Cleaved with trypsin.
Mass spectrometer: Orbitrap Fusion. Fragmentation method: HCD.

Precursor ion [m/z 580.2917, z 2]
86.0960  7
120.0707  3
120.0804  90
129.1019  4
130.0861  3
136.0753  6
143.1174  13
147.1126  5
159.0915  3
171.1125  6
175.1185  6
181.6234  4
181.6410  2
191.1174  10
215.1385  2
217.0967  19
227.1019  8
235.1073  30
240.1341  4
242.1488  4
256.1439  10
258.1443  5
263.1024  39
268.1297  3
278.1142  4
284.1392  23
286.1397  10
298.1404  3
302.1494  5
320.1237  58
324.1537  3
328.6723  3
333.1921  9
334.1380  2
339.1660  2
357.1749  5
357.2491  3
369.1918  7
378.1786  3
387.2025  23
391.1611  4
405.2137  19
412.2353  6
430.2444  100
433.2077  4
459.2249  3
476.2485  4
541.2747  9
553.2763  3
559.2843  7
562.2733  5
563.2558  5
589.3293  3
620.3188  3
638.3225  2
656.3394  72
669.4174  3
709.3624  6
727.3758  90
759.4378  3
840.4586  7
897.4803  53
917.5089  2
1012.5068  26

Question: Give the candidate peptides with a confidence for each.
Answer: FDGIAPEPWK
Probability: 0.99

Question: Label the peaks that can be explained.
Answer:
- imm(L/I), 86.0960
- imm(F), 120.0804
- y1-18, 129.1019
- y1-17, 130.0861
- internal GI-28, 143.1174
- y1, 147.1126
- imm(W), 159.0915
- internal GI, 171.1125
- internal PE, 227.1019
- a2, 235.1073
- internal GIA, 242.1488
- internal PW-28, 256.1439
- b2, 263.1024
- internal PW, 284.1392
- internal DGI, 286.1397
- internal APE, 298.1404
- b3, 320.1237
- internal PEP, 324.1537
- y5(2+), 328.6723
- y2, 333.1921
- internal DGIA, 357.1749
- a4, 405.2137
- y3-18, 412.2353
- y3, 430.2444
- b4, 433.2077
- y4-18, 541.2747
- y4, 559.2843
- y5-18, 638.3225
- y5, 656.3394
- y6-18, 709.3624
- y6, 727.3758
- y7, 840.4586
- y8, 897.4803
- y9, 1012.5068

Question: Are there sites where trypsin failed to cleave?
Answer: There are none.